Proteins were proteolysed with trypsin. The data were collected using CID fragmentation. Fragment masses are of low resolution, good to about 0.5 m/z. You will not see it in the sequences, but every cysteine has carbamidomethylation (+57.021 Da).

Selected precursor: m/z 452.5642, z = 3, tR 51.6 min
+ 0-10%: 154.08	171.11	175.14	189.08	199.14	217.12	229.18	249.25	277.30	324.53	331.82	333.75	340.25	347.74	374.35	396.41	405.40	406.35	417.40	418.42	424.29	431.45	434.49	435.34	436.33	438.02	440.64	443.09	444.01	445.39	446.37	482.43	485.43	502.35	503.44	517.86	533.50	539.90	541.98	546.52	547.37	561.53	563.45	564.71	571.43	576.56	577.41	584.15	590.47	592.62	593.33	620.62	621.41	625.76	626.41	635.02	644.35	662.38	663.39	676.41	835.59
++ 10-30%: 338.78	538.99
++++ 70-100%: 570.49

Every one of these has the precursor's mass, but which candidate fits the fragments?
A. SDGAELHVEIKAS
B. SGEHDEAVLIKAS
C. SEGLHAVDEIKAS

Answer C: SEGLHAVDEIKAS.

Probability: 0.99
Assigned peaks: 189.08 = a2 | 217.12 = b2 | 338.78 = b7-H2O^2+ | 405.40 = b8^2+ | 418.42 = y4 | 485.43 = y9^2+ | 541.98 = y10^2+ | 547.37 = y5 | 570.49 = y11^2+ | 635.02 = y12^2+ | 662.38 = y6 | 663.39 = y6 isotope | 676.41 = b7-H2O